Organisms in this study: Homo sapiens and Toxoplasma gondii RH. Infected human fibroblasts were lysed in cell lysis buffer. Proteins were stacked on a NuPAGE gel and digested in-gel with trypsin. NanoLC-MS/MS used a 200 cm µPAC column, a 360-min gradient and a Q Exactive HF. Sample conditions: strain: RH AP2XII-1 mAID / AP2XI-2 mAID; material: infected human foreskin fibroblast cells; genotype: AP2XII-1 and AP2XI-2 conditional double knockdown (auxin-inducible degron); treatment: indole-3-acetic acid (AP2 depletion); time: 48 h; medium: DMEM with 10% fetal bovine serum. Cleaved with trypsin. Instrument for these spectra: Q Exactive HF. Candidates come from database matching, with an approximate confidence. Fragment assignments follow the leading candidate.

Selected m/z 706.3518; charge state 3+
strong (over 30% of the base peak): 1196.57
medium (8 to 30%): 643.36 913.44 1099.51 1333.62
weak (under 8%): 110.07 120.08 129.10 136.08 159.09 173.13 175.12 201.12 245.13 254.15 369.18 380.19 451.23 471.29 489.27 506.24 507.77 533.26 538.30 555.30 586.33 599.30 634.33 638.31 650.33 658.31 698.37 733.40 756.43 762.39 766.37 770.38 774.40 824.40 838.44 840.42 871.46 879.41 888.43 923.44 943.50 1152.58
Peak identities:
- y1, 175.12
- y5, 638.31
- y6, 766.37
- y7, 913.44
- y8, 1099.51
- y9, 1196.57
- y10, 1333.62
- y15(2+), 923.44
- b2, 201.12
- b15(2+), 879.41
- b3-H2O, 254.15
- a2, 173.13
- int(LEH), 380.19
- int(ALEH), 451.23
- H immonium, 110.07
- F immonium, 120.08
Shortlist:
- LSAAQALEHPWFQFMQGR | 0.99
Modifications: none | Mass error: +1.1 ppm | Backbone bonds with an ion: 10 of 17 | Species: Toxoplasma gondii